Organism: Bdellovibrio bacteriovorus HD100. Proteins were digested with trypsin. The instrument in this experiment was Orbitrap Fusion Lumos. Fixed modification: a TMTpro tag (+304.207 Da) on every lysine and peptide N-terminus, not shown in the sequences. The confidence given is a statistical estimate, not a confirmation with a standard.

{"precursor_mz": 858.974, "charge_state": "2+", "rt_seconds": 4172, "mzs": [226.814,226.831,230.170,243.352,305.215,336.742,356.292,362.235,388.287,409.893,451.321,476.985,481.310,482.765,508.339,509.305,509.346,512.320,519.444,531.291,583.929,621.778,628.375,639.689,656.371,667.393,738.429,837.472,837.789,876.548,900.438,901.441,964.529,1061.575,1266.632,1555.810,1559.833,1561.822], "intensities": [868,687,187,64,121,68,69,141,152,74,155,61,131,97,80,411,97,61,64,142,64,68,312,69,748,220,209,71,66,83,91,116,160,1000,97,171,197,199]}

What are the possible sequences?
GFFPPEASEK, 0.99

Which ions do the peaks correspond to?
1061.575 -> y7, 656.371 -> b3, 509.305 -> b2, 628.375 -> a3, 667.393 -> y3, 738.429 -> y4, 964.529 -> y6, 451.321 -> y1, 531.291 -> y7 2+, 362.235 -> b1, 481.310 -> a2, 305.215 -> tag ion, 482.765 -> y6 2+, 1266.632 -> b9

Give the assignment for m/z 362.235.
Ion: b1. m/z: 362.235. Corresponds to the first residue (G), charge 1+.

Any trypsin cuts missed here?
Zero missed sites.

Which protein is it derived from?
Imidazolonepropionase (hutI, Q6MJP9), residues 233 to 242.